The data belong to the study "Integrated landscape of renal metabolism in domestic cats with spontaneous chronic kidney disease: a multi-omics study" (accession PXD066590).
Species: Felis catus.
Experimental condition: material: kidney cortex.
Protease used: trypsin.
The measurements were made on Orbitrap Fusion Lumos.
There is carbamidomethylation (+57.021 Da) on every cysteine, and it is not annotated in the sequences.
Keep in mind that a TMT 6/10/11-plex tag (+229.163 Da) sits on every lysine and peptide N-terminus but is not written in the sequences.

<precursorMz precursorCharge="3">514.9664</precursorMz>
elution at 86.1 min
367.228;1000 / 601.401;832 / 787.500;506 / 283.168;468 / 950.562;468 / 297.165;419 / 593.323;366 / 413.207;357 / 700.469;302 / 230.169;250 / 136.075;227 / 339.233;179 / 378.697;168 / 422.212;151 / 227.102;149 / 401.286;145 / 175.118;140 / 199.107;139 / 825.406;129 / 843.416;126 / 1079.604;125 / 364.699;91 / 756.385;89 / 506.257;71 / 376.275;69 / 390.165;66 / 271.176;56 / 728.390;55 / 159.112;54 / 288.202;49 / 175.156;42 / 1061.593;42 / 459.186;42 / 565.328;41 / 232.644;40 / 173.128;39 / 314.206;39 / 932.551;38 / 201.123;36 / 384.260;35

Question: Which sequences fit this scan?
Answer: HPEYSVSLLLR (confidence 0.99)

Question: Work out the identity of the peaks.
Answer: 136.08 immonium Y; 173.13 int. SL-CO; 175.12 y(1); 199.11 int. PE-CO; 201.12 int. SL; 227.10 int. PE; 230.17 intact tag; 232.64 b(2)++; 271.18 y(2)-NH3; 288.20 y(2); 297.17 b(3)++; 314.21 int. SLL; 339.23 a(1); 367.23 b(1); 378.70 b(4)++; 384.26 y(3)-NH3; 390.17 int. PEY; 401.29 y(3); 413.21 b(5)-H2O++; 422.21 b(5)++; 506.26 b(7)-H2O++; 565.33 a(3); 593.32 b(3); 601.40 y(5); 700.47 y(6); 728.39 a(4); 756.39 b(4); 787.50 y(7); 825.41 b(5)-H2O; 843.42 b(5); 932.55 y(8)-H2O; 950.56 y(8); 1061.59 y(9)-H2O; 1079.60 y(9)